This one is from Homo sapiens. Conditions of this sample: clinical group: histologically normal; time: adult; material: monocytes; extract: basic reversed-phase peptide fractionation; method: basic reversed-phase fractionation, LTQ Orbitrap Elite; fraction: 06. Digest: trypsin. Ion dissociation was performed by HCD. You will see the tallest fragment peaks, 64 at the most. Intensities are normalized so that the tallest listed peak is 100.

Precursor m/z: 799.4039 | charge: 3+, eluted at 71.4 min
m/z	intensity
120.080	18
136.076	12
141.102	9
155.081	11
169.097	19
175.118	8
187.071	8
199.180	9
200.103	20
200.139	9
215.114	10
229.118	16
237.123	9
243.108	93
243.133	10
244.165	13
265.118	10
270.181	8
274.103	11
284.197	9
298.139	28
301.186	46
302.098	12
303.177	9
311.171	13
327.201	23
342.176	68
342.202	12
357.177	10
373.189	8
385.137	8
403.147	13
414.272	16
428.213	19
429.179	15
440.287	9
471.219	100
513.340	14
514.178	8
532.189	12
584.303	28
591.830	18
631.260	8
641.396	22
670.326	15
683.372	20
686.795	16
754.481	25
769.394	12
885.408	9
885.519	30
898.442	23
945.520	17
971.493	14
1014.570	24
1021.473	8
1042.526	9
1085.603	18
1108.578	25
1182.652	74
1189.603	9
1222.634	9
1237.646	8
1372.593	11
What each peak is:
- 244.165: y2
- 301.186: y3
- 414.272: y4
- 513.340: y5
- 641.396: y6
- 754.481: y7
- 885.519: y8
- 1014.570: y9
- 1085.603: y10
- 1182.652: y11
- 591.830: y11++
- 243.108: b2
- 342.176: b3
- 471.219: b4
- 584.303: b5
- 683.372: b6
- 898.442: y17-NH3++
- 215.114: a2
- 141.102: PA-CO internal
- 155.081: GP internal
- 169.097: PA internal
- 187.071: GE internal
- 229.118: VE internal
- 243.133: EI internal
- 270.181: VLG internal
- 274.103: TDG internal
- 298.139: EPA internal
- 302.098: DGE internal
- 342.202: VEI internal
- 357.177: QVE internal
- 373.189: MIQ internal
- 403.147: TDGE internal
- 429.179: PAEM internal
- 670.326: PAEMIQ internal
Top hit: [+43.0058]-AQVEIVTDGEEPAEMIQVLGPK (0.99)
Calculated mass: 2395.1941 Da
Error: -1.8 ppm
Backbone bonds with an ion: 15 of 21
Protein: Macrophage-capping protein (CAPG, P40121)
Species: Homo sapiens
Order not fixed by the main ion series: A1-Q2, T7-E11, P21-K22